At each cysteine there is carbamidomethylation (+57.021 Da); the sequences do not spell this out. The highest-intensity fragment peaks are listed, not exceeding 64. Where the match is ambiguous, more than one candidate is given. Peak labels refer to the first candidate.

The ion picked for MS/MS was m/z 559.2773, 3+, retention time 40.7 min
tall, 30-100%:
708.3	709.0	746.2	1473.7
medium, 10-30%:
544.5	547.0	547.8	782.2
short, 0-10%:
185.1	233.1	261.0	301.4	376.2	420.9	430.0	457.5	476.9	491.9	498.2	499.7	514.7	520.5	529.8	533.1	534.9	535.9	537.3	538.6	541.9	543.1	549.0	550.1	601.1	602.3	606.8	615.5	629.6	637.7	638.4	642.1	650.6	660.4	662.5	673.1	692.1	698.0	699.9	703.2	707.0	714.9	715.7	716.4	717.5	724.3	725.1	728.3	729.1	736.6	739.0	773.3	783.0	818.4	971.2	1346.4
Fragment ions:
| m/z | ion |
|---|---|
| 601.1 | y5 |
| 615.5 | y10^2 |
| 673.1 | y11^2 |
| 708.3 | y12^2 |
| 782.2 | y13^2 |
| 261.0 | b2 |
| 538.6 | b9^2 |
| 233.1 | a2 |
Peptide matches:
1) LFADQEEKNPVEEK (90%)
Molecular formula: C73H114N18O27 | Error: -0.0 ppm | Intensity explained: 29% | Bond coverage: 5 of 13 | Source protein: Uncharacterized protein (AVEN_31304_1, A0A8X6U5R0) | Order not shown by the fragments: Q5-N9, P10-K14

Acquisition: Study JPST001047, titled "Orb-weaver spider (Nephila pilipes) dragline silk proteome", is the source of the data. Sample origin: Nephila pilipes. The sample: material: dragline silk. The protease used was trypsin. MS/MS acquired on LTQ Orbitrap. Fragment masses are of low resolution, good to about 0.5 m/z.